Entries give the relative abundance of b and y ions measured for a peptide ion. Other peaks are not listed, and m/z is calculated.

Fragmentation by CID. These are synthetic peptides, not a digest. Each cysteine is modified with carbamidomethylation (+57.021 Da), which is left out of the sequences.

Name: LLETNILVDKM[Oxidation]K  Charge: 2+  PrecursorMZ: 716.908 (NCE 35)
* 227.175,250 <b(2)>
* 294.148,416 <y(2)>
* 356.218,166 <b(3)>
* 422.243,833 <y(3)>
* 457.266,83 <b(4)>
* 537.270,833 <y(4)>
* 539.302,500 <y(9)^2>
* 570.337,83 <b(10)^2>
* 571.309,583 <b(5)>
* 603.824,999 <y(10)^2>
* 636.339,666 <y(5)>
* 660.366,500 <y(11)^2>
* 749.423,916 <y(6)>
* 797.477,250 <b(7)>
* 862.507,416 <y(7)>
* 896.545,333 <b(8)>
* 976.550,416 <y(8)>
* 1011.572,500 <b(9)>
* 1077.597,416 <y(9)>
* 1139.667,166 <b(10)>
* 1206.640,500 <y(10)>
* 1286.702,166 <b(11)>

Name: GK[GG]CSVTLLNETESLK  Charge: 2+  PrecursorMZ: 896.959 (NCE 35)
* 300.167,80 <b(2)>
* 347.229,60 <y(3)>
* 410.706,20 <y(7)^2>
* 460.197,130 <b(3)>
* 476.271,50 <y(4)>
* 547.229,40 <b(4)>
* 577.319,120 <y(5)>
* 646.298,350 <b(5)>
* 659.327,10 <b(11)^2>
* 706.362,110 <y(6)>
* 747.345,170 <b(6)>
* 767.364,40 <b(13)^2>
* 820.405,589 <y(7)>
* 823.906,70 <b(14)^2>
* 860.429,320 <b(7)>
* 868.448,100 <y(14)^2>
* 933.489,569 <y(8)>
* 973.514,340 <b(8)>
* 1046.573,350 <y(9)>
* 1087.556,70 <b(9)>
* 1147.620,999 <y(10)>
* 1216.599,70 <b(10)>
* 1246.689,170 <y(11)>
* 1317.647,40 <b(11)>
* 1333.721,240 <y(12)>
* 1446.689,70 <b(12)>
* 1493.752,400 <y(13)>
* 1533.721,20 <b(13)>
* 1646.805,60 <b(14)>

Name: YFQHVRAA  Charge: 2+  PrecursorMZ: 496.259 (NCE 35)
* 277.164,70 <y(5)^2>
* 288.632,40 <b(4)^2>
* 311.139,220 <b(2)>
* 317.193,420 <y(3)>
* 341.193,140 <y(6)^2>
* 414.727,440 <y(7)^2>
* 416.262,999 <y(4)>
* 439.198,160 <b(3)>
* 451.735,380 <b(7)^2>
* 553.320,969 <y(5)>
* 576.257,150 <b(4)>
* 675.325,260 <b(5)>
* 681.379,799 <y(6)>
* 828.448,50 <y(7)>
* 831.426,20 <b(6)>

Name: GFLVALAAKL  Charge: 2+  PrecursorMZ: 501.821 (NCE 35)
* 205.097,50 <b(2)>
* 260.197,140 <y(2)>
* 318.181,120 <b(3)>
* 331.234,70 <y(3)>
* 399.776,30 <y(8)^2>
* 402.271,70 <y(4)>
* 417.250,230 <b(4)>
* 436.274,999 <b(9)^2>
* 473.310,40 <y(9)^2>
* 488.287,110 <b(5)>
* 515.355,60 <y(5)>
* 586.392,150 <y(6)>
* 601.371,769 <b(6)>
* 672.408,110 <b(7)>
* 685.461,110 <y(7)>
* 743.445,420 <b(8)>
* 798.545,70 <y(8)>
* 871.540,869 <b(9)>

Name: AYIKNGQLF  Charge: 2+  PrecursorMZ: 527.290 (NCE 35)
* 166.086,220 <y(1)>
* 235.108,539 <b(2)>
* 279.170,260 <y(2)>
* 348.192,280 <b(3)>
* 388.208,80 <b(7)^2>
* 407.229,20 <y(3)>
* 410.240,240 <y(7)^2>
* 444.751,579 <b(8)^2>
* 464.250,30 <y(4)>
* 476.287,70 <b(4)>
* 491.771,110 <y(8)^2>
* 578.293,140 <y(5)>
* 590.330,40 <b(5)>
* 647.351,50 <b(6)>
* 706.388,719 <y(6)>
* 775.410,500 <b(7)>
* 819.472,999 <y(7)>
* 888.494,559 <b(8)>

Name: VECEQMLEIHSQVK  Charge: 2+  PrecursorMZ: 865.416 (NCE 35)
* 246.181,40 <y(2)>
* 374.240,70 <y(3)>
* 389.149,120 <b(3)>
* 461.272,500 <y(4)>
* 477.274,30 <y(8)^2>
* 518.192,70 <b(4)>
* 542.795,30 <y(9)^2>
* 598.331,999 <y(5)>
* 606.824,90 <y(10)^2>
* 635.284,40 <b(10)^2>
* 646.250,100 <b(5)>
* 671.345,70 <y(11)^2>
* 678.800,100 <b(11)^2>
* 711.415,649 <y(6)>
* 742.829,360 <b(12)^2>
* 751.361,979 <y(12)^2>
* 777.291,290 <b(6)>
* 792.363,210 <b(13)^2>
* 815.882,140 <y(13)^2>
* 840.457,879 <y(7)>
* 890.375,230 <b(7)>
* 953.541,739 <y(8)>
* 1019.417,340 <b(8)>
* 1084.582,689 <y(9)>
* 1132.501,240 <b(9)>
* 1212.641,230 <y(10)>
* 1269.560,589 <b(10)>
* 1341.683,240 <y(11)>
* 1356.592,60 <b(11)>
* 1484.651,100 <b(12)>
* 1501.714,90 <y(12)>
* 1583.719,290 <b(13)>